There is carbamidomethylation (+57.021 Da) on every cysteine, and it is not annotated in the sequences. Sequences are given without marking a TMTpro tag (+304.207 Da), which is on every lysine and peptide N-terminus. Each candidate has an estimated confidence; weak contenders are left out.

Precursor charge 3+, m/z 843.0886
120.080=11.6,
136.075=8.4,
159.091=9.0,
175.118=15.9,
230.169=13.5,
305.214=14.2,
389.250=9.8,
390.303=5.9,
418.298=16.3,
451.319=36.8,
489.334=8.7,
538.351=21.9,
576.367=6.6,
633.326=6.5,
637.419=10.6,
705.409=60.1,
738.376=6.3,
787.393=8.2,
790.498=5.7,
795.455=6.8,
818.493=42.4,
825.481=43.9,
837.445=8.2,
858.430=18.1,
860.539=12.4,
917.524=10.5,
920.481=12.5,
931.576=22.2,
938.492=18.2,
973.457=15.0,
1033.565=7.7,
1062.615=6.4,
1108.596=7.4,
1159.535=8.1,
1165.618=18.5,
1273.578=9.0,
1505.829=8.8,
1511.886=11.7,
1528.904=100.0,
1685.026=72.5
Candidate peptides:
1. LASEILMQNWDAAM(ox)EDLTR, probability 95%
Formula: C102[13C]7H176N26[15N]2O36S2; Theoretical neutral mass: 2526.2419 Da; Intensity explained: 38%; Bond coverage: 9 of 18; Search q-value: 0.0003; Observed mass: 2526.244 Da; Order not fixed by the main ion series: Q8-D16, L17-T18
Peak labels: 159.091 (immonium W); 175.118 (y1); 305.214 (tag ion); 389.250 (y3); 390.303 (a1); 418.298 (b1); 489.334 (b2); 576.367 (b3); 705.409 (b4); 787.393 (y7-CH4SO); 790.498 (a5); 818.493 (b5); 858.430 (y8-CH4SO); 931.576 (b6); 973.457 (y9-CH4SO); 1062.615 (b7); 1159.535 (y10-CH4SO); 1273.578 (y11-CH4SO)

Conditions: The specimen is from Mus musculus. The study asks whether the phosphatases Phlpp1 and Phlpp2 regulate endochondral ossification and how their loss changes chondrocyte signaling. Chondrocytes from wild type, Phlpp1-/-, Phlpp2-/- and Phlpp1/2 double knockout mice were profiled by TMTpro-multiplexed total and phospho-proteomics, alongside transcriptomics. Conditions of this sample: material: chondrocytes; extract: total protein (unenriched); fraction: 04. Proteins were cut into peptides with trypsin. The mass spectrometer was Orbitrap Fusion Lumos.